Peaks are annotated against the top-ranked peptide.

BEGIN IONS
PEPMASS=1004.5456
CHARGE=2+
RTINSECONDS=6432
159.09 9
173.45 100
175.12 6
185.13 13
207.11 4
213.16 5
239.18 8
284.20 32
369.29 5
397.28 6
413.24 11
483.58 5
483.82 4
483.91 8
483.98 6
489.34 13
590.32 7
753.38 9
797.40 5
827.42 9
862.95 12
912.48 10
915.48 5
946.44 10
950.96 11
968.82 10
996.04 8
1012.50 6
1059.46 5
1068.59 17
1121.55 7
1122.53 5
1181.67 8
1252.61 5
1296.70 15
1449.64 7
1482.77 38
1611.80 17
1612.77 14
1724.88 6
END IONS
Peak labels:
489.34	y4
1068.59	y9
1181.67	y10
1296.70	y11
1482.77	y13
1611.80	y14
1724.88	y15
862.95	y15^2
912.48	y16^2
185.13	b2
284.20	b3
397.28	b4
827.42	b8
797.40	y14-H2O^2
996.04	precursor-NH3^2
213.16	internal-VL
413.24	internal-AVLE
Interpretation: LAVLEGEDISDTYITLKK (fairly high)
Chemical formula: C90H150N20O31 | Monoisotopic mass: 2007.0776 Da | Precursor mass error: -0.5 ppm | Explained intensity: 47% | Cleavages seen: 8 of 17 | Precursor neutral mass: 2007.077 Da | Order not shown by the fragments: L1-A2, G6-E7, S10-I14, T15-K18

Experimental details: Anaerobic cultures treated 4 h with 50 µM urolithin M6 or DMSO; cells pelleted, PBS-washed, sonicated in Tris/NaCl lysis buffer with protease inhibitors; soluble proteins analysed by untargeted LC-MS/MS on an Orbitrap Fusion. Experimental condition: material: cell lysate; treatment: vehicle (DMSO); time: 4 h. The digesting enzyme was trypsin. Instrument: Orbitrap Fusion.